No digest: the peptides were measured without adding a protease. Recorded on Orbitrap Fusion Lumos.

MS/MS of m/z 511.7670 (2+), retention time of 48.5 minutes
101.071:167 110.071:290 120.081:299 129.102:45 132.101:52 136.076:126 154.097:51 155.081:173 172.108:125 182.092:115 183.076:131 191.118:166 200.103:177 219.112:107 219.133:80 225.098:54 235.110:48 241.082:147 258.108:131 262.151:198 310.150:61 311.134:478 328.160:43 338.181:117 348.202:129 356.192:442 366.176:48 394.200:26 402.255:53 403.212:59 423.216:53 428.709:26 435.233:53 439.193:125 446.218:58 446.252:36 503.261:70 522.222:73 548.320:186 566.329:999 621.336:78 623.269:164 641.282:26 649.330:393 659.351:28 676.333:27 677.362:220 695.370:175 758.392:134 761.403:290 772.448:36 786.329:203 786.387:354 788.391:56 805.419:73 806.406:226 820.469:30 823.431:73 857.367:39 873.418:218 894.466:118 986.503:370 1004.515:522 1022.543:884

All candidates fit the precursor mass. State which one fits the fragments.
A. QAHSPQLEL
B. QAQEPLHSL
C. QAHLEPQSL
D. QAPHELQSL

Choose B, QAQEPLHSL. Per candidate, the matched b and y ions number 5 for A, 10 for B, 7 for C and 7 for D.

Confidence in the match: almost certain, 99%
Interpreted peaks:
  132.101 y1
  219.133 y2
  356.192 y3
  566.329 y5
  695.370 y6
  823.431 y7
  894.466 y8
  200.103 b2
  328.160 b3
  446.218 b8++
  338.181 y3-H2O
  548.320 y5-H2O
  677.362 y6-H2O
  805.419 y7-H2O
  806.406 y7-NH3
  403.212 y7-H2O++
  182.092 b2-H2O
  183.076 b2-NH3
  310.150 b3-H2O
  311.134 b3-NH3
  439.193 b4-H2O
  649.330 b6-H2O
  786.387 b7-H2O
  873.418 b8-H2O
  101.071 a1
  172.108 a2
  225.098 internal HS
  258.108 internal QE
  348.202 internal PLH
  435.233 internal PLHS
  110.071 H immonium